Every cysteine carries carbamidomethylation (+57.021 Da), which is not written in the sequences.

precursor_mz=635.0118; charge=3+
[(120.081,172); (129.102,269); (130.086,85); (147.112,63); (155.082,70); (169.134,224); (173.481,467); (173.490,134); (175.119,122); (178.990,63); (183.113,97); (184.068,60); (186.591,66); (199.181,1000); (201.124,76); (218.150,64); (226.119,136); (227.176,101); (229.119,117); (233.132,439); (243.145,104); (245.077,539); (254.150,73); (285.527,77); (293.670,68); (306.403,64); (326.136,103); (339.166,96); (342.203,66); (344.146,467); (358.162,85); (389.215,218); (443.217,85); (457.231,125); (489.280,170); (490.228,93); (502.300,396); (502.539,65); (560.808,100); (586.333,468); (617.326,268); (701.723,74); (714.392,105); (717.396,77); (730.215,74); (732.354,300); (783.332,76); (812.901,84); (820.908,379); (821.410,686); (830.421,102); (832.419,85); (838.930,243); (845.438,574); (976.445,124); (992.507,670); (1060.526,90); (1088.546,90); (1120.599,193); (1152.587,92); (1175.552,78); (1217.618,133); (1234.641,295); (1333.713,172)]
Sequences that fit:
1) IIDEVVNKFLDDLGNAK (high, 99%)
Modifications: none | Intensity explained: 60% | Backbone bonds with an ion: 13 of 16 | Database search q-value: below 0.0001 | Organism: Homo sapiens | Neutral mass: 1902.014 Da | Stretches of unproven order: E4-V5, G14-N15
Explained peaks:
F immonium: 120.081
y1-H2O: 129.102
y1-NH3: 130.086
y1: 147.112
a2: 199.181
y2-NH3: 201.124
y2: 218.150
b2: 227.176
ID internal: 229.119
NK internal: 243.145
DE internal: 245.077
DEV-H2O internal: 326.136
b3: 342.203
DEV internal: 344.146
IDE internal: 358.162
y4: 389.215
DEVV internal: 443.217
IDEV internal: 457.231
VNKF internal: 489.280
y5: 502.300
y10(2+): 560.808
y6: 617.326
y7: 732.354
y15-NH3(2+): 830.421
y15(2+): 838.930
y8: 845.438
y9: 992.507
y10: 1120.599
y11-NH3: 1217.618
y11: 1234.641
y12: 1333.713

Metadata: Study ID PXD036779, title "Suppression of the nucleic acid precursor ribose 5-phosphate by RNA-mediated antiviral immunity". The material is from Homo sapiens. Experimental condition: strain: HEK293 (PKR suppressed); material: cells; time: 48 h after transfection; extract: GFP-Trap pull-down, tryptic digest. The protein sample was treated with trypsin for digestion. The data come from Orbitrap Fusion.